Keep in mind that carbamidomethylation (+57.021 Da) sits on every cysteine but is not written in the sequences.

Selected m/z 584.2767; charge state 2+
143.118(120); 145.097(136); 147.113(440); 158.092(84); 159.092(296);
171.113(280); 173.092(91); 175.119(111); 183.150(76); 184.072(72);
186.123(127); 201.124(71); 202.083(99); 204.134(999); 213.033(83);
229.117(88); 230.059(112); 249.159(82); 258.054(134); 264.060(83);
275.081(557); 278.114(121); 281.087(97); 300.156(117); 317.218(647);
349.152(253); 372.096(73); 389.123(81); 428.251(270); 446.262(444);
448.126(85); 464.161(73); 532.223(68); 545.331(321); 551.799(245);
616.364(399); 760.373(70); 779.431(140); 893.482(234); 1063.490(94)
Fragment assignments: int AV-CO 143.118, y1 147.113, int AV 171.113, y2-H2O 186.123, int VE-CO 201.124, y2 204.134, int VE 229.117, b2-NH3 258.054, b2 275.081, int NY 278.114, int AVE 300.156, y3 317.218, int NYA 349.152, b3-NH3 372.096, b3 389.123, y4-H2O 428.251, y4 446.262, y5 545.331, y6 616.364, y7 779.431, y8 893.482
Match: NCNYAVELGK
Estimated confidence: firm, 99%
Chemical formula: C49H78N14O17S; Error: -0.1 ppm; Termini: one end was not made by the enzyme; Order taken from the database: N1-C2

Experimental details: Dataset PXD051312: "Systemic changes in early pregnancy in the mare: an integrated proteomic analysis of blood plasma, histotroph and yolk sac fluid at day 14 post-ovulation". Sample: Equus caballus. The proteins underwent trypsin digestion. Method used for fragmentation: HCD.